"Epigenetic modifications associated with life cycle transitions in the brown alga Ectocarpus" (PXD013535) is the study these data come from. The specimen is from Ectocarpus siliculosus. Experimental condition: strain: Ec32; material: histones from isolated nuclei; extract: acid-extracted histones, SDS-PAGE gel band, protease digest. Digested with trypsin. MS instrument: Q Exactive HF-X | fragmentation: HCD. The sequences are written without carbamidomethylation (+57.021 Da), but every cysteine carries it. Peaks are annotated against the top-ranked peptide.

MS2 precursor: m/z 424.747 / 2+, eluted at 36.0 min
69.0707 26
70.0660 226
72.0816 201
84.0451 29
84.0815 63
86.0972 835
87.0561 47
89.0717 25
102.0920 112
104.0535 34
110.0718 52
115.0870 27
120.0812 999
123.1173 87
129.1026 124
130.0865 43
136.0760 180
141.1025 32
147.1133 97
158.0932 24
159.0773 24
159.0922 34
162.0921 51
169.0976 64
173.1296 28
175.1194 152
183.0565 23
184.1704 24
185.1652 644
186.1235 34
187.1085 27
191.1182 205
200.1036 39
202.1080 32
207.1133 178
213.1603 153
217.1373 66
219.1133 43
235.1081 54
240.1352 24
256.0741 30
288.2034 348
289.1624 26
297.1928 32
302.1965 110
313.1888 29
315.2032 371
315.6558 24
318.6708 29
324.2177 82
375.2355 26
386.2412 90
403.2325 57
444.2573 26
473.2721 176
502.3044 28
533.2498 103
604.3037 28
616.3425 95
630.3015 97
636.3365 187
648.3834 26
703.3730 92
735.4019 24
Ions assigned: P immonium at 70.07 | V immonium at 72.08 | K-NH3 immonium at 84.08 | L/I immonium at 86.10 | y1-H2O at 129.10 | y1-NH3 at 130.09 | Y immonium at 136.08 | y1 at 147.11 | a2 at 185.17 | b2 at 213.16 | y6²⁺ at 318.67 | b4 at 473.27 | y6 at 636.34
Peptide matches:
- VLYPASAK (0.75)
Neutral mass: 847.479 Da